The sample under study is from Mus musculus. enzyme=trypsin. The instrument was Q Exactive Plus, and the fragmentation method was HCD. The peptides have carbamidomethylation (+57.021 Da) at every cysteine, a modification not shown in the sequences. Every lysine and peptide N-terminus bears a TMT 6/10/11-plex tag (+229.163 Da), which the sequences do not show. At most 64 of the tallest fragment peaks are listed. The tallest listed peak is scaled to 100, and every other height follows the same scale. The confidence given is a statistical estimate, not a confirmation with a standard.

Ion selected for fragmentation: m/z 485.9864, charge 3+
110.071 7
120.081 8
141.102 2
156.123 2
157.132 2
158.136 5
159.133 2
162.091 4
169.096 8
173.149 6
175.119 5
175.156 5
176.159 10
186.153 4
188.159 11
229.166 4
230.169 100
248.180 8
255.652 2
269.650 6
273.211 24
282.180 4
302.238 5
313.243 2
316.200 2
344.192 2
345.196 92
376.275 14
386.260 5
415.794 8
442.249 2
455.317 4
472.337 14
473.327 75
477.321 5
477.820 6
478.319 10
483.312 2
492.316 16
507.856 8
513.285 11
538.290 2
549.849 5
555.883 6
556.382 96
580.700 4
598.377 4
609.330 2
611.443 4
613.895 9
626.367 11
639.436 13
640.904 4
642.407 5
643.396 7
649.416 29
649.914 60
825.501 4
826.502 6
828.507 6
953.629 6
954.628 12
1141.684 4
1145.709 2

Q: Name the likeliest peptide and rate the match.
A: DPALKPK (99%)

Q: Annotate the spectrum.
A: 141.102 int PA-CO, 169.096 int PA, 230.169 intact tag, 282.180 int PAL, 345.196 b1, 376.275 y1, 415.794 y3^2+, 442.249 b2, 455.317 y2-H2O, 472.337 y4^2+, 473.327 y2, 483.312 b5-H2O^2+, 492.316 b5^2+, 507.856 y5^2+, 513.285 b3, 556.382 y6^2+, 598.377 a4, 626.367 b4, 639.436 int PALK

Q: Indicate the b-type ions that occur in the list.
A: b1, b2, b3, b4 and b5.